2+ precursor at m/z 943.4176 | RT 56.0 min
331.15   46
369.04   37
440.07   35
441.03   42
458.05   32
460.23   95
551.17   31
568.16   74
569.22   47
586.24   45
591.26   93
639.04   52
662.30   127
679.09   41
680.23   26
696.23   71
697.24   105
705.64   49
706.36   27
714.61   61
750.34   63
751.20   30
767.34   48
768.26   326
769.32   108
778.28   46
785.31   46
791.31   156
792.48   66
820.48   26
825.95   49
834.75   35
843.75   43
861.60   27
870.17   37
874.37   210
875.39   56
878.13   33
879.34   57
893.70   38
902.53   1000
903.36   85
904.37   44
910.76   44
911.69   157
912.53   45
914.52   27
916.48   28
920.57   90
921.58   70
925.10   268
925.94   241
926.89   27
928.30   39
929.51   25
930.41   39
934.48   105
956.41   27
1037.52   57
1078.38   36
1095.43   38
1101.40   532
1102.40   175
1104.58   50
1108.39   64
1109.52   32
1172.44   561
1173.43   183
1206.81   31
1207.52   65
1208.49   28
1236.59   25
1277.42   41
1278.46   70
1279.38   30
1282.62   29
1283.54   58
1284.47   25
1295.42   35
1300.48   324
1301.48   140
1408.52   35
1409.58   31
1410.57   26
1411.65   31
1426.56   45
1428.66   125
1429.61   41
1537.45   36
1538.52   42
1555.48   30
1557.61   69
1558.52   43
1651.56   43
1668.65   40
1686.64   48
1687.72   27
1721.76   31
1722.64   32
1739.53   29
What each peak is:
331.15: y3
460.23: y4
591.26: y5
662.30: y6
791.31: y7
1101.40: y9
551.17: y9++
1172.44: y10
1300.48: y11
1428.66: y12
1557.61: y13
1686.64: y14
879.34: y15++
458.05: b4
586.24: b5
785.31: b7
1095.43: b9
1295.42: b11
1426.56: b12
1555.48: b13
1283.54: y11-NH3
1411.65: y12-NH3
440.07: b4-H2O
441.03: b4-NH3
568.16: b5-H2O
696.23: b6-H2O
697.24: b6-NH3
767.34: b7-H2O
768.26: b7-NH3
930.41: b8-H2O
1078.38: b9-NH3
1277.42: b11-H2O
1278.46: b11-NH3
1408.52: b12-H2O
1537.45: b13-H2O
1538.52: b13-NH3
1651.56: b14-NH3
934.48: precursor-H2O++
769.32: b7-NH3 M+1
792.48: y7 M+1
1102.40: y9 M+1
1173.43: y10 M+1
1279.38: b11-NH3 M+1
1284.47: y11-NH3 M+1
1301.48: y11 M+1
1429.61: y12 M+1
1558.52: y13 M+1
1687.72: y14 M+1
Peptide call: QAEEQQAYM[+15.9949]EAMELAK [very strong]
Formula: C78H124N20O30S2 | Precursor mass error: -1.4 ppm | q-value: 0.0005 | Measured neutral mass: 1884.821 Da | Order not fixed by the main ion series: Y8-M9, L14-K16

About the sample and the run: Proteins were digested with trypsin. Instrument: LTQ Orbitrap Velos; fragmentation: CID. Fragment tolerance: 0.5 m/z.